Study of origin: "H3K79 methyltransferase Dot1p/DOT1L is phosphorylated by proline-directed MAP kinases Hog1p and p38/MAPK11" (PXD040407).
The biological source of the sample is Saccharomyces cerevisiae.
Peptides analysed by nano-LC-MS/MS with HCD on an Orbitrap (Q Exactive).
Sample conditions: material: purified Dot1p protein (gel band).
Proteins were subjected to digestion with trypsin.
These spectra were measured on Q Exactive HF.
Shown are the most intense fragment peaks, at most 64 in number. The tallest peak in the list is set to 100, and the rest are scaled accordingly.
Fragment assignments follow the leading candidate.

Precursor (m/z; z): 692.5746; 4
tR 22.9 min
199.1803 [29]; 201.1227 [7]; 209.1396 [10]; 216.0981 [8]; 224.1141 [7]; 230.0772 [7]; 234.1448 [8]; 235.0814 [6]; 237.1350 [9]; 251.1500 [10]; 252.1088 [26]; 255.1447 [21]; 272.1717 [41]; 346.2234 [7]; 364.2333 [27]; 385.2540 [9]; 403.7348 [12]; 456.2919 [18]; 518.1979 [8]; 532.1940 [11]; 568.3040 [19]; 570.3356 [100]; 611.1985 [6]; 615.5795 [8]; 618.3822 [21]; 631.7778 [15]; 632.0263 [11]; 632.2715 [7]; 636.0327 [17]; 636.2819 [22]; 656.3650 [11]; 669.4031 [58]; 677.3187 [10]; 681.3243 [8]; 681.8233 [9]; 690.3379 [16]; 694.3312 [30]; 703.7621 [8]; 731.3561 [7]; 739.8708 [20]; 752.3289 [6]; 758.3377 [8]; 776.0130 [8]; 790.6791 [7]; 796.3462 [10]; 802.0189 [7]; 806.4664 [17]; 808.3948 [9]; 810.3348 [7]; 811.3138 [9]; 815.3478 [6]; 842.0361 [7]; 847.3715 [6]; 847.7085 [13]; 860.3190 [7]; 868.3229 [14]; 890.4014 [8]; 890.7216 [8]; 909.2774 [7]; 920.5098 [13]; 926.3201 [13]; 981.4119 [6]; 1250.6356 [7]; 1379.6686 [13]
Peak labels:
y(5)+ 570.3356
y(6)+ 669.4031
y(2)+ 272.1717
a(2)+ 199.1803
b(3)+ 364.2333
int. HN 252.1088
b(11)-H2O++ 636.2819
y(2)-NH3+ 255.1447
y(13)++ 739.8708
y(10)++ 568.3040
y(4)+ 456.2919
y(22)++++ 636.0327
y(7)+ 806.4664
y(12)++ 690.3379
y(8)+ 920.5098
y(12)+ 1379.6686
y(22)+++ 847.7085
y(7)++ 403.7348
int. IH 251.1500
int. HV-CO 209.1396
y(14)++ 808.3948
int. HV 237.1350
y(3)+ 385.2540
y(12)-NH3++ 681.8233
int. SQ 216.0981
y(12)-H2O++ 681.3243
y(21)+++ 802.0189
int. DN 230.0772
b(3)-H2O+ 346.2234
y(13)-NH3++ 731.3561
y(11)+ 1250.6356
int. HN-CO 224.1141
b(17)++ 981.4119
Likeliest peptide: IIHNEDDNNSHVEDSQNHVNAIPR - high
Molecular formula: C113H175N39O43; Monoisotopic mass: 2766.2706 Da; Precursor error: -0.5 ppm; Bond coverage: 14 of 23; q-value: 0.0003; Precursor neutral mass: 2766.269 Da; Residues the ladder does not order: N4-S10, S15-Q16, P23-R24